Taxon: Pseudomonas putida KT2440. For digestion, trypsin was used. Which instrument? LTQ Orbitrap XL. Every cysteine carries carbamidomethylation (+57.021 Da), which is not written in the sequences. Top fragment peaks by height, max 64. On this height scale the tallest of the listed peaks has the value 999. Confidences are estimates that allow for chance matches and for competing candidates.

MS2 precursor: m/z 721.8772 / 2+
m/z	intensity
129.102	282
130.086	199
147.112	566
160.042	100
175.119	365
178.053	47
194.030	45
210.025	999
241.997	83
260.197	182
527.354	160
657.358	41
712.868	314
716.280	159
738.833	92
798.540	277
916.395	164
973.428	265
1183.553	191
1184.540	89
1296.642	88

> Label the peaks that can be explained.
147.11	y1 +K
260.20	y2 +I
527.35	y5 +GPL
657.36	y12++
716.28	b6
916.40	b8 +SI
973.43	b9 +G
1183.55	b11 +PL
1296.64	b12 +I
129.10	y1-H2O
130.09	y1-NH3
712.87	parent-H2O++

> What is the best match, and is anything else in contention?
EREADDSIGPLIK (99%)

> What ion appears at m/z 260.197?
m/z 260.197 is y2: the last 2 residues (IK), charge 1+.

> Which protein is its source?
Xenobiotic reductase B (xenB, Q88PD0), residues 263 to 275.